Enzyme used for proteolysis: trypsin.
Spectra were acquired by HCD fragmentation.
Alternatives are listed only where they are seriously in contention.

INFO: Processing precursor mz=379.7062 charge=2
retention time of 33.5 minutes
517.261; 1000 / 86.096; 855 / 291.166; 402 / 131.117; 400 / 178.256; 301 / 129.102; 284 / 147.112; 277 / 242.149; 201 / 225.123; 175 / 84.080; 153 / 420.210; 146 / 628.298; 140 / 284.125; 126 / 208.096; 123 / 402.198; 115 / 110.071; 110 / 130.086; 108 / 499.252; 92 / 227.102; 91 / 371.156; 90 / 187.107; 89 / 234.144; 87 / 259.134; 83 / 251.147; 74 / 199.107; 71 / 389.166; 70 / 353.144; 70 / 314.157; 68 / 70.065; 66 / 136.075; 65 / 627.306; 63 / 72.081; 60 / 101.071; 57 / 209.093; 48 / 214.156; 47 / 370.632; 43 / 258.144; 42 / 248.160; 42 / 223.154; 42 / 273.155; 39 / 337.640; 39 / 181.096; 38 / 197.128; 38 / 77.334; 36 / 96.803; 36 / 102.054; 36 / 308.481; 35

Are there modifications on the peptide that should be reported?
No reportable modification.

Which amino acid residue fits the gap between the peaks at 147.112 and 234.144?
A difference of 87.032 is observed; it matches serine (S), residue mass 87.032.

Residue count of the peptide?
A total of 7 residues.

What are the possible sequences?
IQPEGSK
Confidence: 99%

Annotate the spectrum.
y1 +K at 147.11; y2 +S at 234.14; y3 +G at 291.17; y4 +E at 420.21; y5 +P at 517.26; y5 2+ at 259.13; b2 +IQ at 242.15; y1-H2O at 129.10; y1-NH3 at 130.09; y3-H2O at 273.16; y4-H2O at 402.20; y5-H2O at 499.25; y6-H2O at 627.31; y6-NH3 at 628.30; y6-H2O 2+ at 314.16; b2-NH3 at 225.12; a2 at 214.16; internal-PE-CO at 199.11; internal-PE-H2O at 209.09; internal-PE at 227.10; internal-PEG at 284.13; internal-PEGS at 371.16; imm(P) at 70.07; imm(K-NH3) at 84.08; imm(L/I) at 86.10; imm(Q) at 101.07; imm(E) at 102.05

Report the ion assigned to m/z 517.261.
The peak at m/z 517.261 is the ion y5, which here means the last 5 residues (PEGSK), charge 1+.

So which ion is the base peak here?
What appears at m/z 517.261 is y5, namely the last 5 residues (PEGSK), charge 1+.

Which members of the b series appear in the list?
b2.